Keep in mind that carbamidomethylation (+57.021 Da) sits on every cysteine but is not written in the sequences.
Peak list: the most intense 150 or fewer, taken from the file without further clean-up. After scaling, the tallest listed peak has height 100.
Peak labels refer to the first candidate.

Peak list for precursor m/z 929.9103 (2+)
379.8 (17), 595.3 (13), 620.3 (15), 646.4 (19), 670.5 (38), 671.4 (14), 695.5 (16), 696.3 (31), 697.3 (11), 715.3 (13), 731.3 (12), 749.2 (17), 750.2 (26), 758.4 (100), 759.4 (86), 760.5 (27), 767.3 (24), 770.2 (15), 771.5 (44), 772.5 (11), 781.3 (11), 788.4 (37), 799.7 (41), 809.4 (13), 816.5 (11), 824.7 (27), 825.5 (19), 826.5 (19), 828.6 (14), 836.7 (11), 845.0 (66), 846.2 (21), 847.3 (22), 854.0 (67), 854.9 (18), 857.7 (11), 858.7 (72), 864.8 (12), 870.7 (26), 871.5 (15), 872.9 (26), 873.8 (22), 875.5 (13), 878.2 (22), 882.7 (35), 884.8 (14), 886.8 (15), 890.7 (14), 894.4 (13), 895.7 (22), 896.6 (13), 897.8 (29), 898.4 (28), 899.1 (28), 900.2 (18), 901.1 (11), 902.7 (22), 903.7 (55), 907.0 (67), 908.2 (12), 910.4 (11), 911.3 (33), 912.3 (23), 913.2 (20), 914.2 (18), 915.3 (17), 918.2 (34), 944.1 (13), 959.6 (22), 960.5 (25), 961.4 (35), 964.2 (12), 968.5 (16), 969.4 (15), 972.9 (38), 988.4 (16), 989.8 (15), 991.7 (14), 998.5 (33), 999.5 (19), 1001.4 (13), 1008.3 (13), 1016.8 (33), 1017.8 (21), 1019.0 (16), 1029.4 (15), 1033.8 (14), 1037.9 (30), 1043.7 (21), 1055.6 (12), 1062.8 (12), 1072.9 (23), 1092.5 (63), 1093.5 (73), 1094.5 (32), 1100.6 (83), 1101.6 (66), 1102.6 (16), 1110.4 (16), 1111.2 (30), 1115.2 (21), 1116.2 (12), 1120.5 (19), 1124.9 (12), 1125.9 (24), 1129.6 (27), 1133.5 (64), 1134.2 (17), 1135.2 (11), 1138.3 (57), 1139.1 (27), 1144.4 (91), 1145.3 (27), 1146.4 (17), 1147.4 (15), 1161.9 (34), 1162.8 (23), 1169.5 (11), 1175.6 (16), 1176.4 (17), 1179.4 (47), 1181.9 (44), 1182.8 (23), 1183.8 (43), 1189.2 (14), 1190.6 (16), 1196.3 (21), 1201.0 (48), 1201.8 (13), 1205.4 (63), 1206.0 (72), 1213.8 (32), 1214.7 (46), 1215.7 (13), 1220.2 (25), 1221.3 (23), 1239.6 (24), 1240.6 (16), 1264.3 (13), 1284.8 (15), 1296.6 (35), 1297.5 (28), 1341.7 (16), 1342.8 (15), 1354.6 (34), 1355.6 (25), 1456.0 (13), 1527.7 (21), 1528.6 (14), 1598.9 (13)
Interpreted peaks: {"595.3": "y4", "620.3": "b5", "696.3": "y5", "697.3": "y5 M+1", "749.2": "b6-H2O", "750.2": "b6-NH3", "767.3": "b6", "799.7": "y13++", "809.4": "y6", "846.2": "b7-H2O", "847.3": "b7-NH3", "1092.5": "y9", "1239.6": "y10", "1240.6": "y10 M+1", "1354.6": "y11", "1355.6": "y11 M+1"}
Peptide call: NFGWDM[+15.9949]PGEITFDWK (fairly confident)
Mods: oxidation on M6
Error: +1.5 ppm
Bond coverage: 7 of 14
Precursor neutral mass: 1857.806 Da

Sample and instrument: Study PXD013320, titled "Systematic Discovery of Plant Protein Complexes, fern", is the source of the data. The sample comes from Ceratopteris richardii. The sample: run type: fraction series; material: frond extract; extract: native extract, size exclusion chromatography. The peptides come from proteins digested with trypsin. The instrument in this experiment was Orbitrap Fusion. Fragment tolerance: 0.5 m/z.